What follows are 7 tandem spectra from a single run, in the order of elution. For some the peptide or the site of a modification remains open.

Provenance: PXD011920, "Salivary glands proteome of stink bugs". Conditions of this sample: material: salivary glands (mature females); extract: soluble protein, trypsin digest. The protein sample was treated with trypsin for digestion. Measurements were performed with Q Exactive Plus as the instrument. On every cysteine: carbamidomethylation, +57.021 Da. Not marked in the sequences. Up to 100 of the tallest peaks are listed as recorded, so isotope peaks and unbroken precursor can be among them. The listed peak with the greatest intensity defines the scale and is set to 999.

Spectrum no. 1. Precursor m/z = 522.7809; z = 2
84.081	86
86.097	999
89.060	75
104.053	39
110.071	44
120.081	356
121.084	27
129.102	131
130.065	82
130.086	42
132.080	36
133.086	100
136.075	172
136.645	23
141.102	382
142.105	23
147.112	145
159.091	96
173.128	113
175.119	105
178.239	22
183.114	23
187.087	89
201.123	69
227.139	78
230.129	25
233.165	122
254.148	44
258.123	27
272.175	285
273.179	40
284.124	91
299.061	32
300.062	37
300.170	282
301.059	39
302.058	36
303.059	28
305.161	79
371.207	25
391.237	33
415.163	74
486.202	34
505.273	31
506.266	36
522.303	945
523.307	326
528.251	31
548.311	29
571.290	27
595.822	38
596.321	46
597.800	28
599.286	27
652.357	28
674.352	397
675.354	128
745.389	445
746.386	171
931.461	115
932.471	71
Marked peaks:
mz,ion
147.112,y1 +K
391.237,y3 +ML
506.266,y4 +D
674.352,y6 +PA
745.389,y7 +A
931.461,y8 +W
300.170,b2 +IW
371.207,b3 +A
129.102,y1-H2O
130.086,y1-NH3
272.175,a2
230.129,WA-CO internal
258.123,WA internal
284.124,PAD internal
415.163,PADM internal
528.251,PADML internal
84.081,immonium K-NH3
86.097,immonium L/I
104.053,immonium M
159.091,immonium W
273.179,a2 13C
675.354,y6 13C
746.386,y7 13C
932.471,y8 13C
Top hit: IWAPADMLK (fairly confident, 90%)
Monoisotopic mass: 1043.5474 Da
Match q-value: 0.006

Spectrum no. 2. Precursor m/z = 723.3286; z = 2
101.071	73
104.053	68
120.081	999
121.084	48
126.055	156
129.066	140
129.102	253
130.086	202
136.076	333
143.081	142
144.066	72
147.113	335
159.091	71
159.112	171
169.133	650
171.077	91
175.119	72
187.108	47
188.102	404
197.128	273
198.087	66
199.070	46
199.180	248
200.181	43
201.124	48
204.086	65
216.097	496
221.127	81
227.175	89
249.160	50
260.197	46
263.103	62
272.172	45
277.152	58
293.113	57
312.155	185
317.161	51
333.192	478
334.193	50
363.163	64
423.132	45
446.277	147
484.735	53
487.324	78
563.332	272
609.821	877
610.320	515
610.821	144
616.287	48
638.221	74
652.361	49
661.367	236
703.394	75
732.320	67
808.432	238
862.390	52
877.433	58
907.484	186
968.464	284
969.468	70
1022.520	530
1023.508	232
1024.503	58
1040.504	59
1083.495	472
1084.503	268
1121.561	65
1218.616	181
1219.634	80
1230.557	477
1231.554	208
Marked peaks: no ion series assigned
Top hit: no reliable match

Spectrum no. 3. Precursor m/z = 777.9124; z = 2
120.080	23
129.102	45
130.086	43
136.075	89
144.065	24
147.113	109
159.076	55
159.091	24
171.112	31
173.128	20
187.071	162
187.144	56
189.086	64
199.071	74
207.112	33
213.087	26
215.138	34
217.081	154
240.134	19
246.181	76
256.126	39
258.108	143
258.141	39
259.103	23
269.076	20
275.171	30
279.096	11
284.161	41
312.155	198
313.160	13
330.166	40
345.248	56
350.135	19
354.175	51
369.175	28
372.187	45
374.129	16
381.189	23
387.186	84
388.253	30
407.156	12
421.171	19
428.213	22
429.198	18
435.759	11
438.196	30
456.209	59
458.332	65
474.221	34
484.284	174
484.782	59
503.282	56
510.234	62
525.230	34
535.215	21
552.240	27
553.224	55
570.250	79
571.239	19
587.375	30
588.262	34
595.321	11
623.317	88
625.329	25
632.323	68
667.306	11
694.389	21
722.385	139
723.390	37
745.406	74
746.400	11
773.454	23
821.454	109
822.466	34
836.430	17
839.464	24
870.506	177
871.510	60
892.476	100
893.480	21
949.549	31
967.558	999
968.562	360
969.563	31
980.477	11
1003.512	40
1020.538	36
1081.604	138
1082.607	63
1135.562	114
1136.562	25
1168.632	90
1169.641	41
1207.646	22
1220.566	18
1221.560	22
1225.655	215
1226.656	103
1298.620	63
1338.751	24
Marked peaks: no ion series assigned
Top hit: not identified
Some peaks fit a peptide that may have been co-isolated: DAAYDQFLEDLQK (2+), giving y1 147.113, b2 187.071, b3 258.108, y2 275.171, y3 388.253, b4 421.171, y4 503.282, y5 632.323, y6 745.406, y7 892.476, y8 1020.538, y9 1135.562, y10 1298.620

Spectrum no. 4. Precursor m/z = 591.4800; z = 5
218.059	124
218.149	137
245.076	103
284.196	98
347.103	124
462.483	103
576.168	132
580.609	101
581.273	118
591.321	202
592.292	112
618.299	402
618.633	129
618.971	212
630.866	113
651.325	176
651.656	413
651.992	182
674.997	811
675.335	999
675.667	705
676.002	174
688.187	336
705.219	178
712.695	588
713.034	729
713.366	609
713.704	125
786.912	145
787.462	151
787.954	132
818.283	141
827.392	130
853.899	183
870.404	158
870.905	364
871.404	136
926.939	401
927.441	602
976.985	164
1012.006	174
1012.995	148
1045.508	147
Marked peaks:
mz,ion
218.149,y2 +AK
1045.508,y8
870.404,y14^2
580.609,y14^3
926.939,y15^2 +L
618.299,y15^3
651.325,y16^3 +V
1012.006,y17^2 +A
674.997,y17^3
712.695,y18^3 +L
218.059,b2 +GC
347.103,b3 +E
576.168,b5 +ND
705.219,b6 +E
818.283,b7 +I
688.187,b6-NH3
245.076,DE internal
284.196,LAV internal
618.633,y15^3 13C
618.971,y15^3 13C2
675.335,y17^3 13C
675.667,y17^3 13C2
676.002,y17^3 13C3
713.034,y18^3 13C
713.366,y18^3 13C2
713.704,y18^3 13C3
927.441,y15^2 13C
Top hit: GCENDEILAVLSHEFGHWQYNHVAK (fairly confident, 90%)
Monoisotopic mass: 2952.3613 Da
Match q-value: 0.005

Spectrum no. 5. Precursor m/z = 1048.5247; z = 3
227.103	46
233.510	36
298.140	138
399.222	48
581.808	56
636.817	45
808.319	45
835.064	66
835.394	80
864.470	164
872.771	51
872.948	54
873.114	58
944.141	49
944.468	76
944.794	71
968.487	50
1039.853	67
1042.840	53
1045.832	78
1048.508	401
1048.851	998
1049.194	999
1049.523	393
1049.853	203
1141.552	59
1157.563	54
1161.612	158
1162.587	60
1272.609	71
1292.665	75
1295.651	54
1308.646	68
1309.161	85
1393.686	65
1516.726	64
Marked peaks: no ion series assigned
Top hit: unidentified

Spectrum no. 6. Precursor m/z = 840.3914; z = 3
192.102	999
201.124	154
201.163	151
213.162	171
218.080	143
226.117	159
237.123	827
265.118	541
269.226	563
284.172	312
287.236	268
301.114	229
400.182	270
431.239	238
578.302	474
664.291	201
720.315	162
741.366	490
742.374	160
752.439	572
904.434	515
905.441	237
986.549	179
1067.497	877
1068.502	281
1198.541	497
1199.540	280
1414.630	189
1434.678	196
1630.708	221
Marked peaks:
mz,ion
284.172,y2 +HK
431.239,y3 +F
578.302,y4 +F
741.366,y5 +Y
904.434,y6 +Y
1067.497,y7 +Y
1198.541,y8 +M
265.118,b2 +YT
664.291,b6
1434.678,b13-H2O
237.123,a2
301.114,GDQ internal
400.182,GDQV internal
742.374,y5 13C
905.441,y6 13C
1068.502,y7 13C
1199.540,y8 13C
Top hit: YTGDQVLLDTSQMYYYFFHK (fairly confident, 90%)
Monoisotopic mass: 2518.1515 Da
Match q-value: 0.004

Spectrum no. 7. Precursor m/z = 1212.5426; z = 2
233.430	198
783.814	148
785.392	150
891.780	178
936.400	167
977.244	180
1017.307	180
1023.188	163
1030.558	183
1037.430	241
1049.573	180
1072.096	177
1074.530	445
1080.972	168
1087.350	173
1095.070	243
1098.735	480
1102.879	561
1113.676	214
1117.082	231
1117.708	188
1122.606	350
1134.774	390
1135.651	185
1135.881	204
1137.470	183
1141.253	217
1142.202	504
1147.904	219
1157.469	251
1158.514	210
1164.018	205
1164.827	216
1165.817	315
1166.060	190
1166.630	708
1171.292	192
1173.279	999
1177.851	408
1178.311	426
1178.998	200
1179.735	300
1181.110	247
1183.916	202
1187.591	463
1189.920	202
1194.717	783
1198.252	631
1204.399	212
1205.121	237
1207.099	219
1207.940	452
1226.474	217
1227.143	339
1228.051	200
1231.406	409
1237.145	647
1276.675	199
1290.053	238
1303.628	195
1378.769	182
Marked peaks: no ion series assigned
Top hit: unassigned